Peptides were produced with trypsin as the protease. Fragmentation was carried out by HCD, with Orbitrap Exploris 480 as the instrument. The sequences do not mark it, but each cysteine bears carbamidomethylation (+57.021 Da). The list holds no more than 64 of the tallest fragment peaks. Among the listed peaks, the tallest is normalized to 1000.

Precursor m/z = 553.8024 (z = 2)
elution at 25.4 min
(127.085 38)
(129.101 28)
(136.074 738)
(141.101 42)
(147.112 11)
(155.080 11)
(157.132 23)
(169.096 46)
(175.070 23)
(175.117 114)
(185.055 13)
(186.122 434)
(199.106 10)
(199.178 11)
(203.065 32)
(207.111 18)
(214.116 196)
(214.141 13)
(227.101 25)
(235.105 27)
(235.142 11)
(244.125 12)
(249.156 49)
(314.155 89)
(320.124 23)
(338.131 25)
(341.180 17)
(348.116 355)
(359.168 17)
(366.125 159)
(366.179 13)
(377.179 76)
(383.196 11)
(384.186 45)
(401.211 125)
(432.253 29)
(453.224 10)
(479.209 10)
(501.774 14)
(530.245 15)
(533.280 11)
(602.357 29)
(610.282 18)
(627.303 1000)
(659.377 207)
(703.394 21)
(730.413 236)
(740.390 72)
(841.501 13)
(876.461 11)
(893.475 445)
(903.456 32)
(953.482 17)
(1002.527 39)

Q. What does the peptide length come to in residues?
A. A total of 11 residues.

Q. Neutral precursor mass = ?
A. By the relation M = (m/z − 1.00728) × 2, M is 1105.590 Da.

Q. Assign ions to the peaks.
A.
175.12 → y_1
432.25 → y_4
602.36 → y_6
659.38 → y_7
730.41 → y_8
893.48 → y_9
214.12 → b_2
377.18 → b_3
359.17 → b_3-H2O
186.12 → a_2
207.11 → internal-YA-CO
235.11 → internal-YA
136.07 → Y immonium

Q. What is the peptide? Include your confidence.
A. NVYAGGIGTVR (0.99)

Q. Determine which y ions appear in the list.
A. y1, y4, y6, y7, y8 and y9.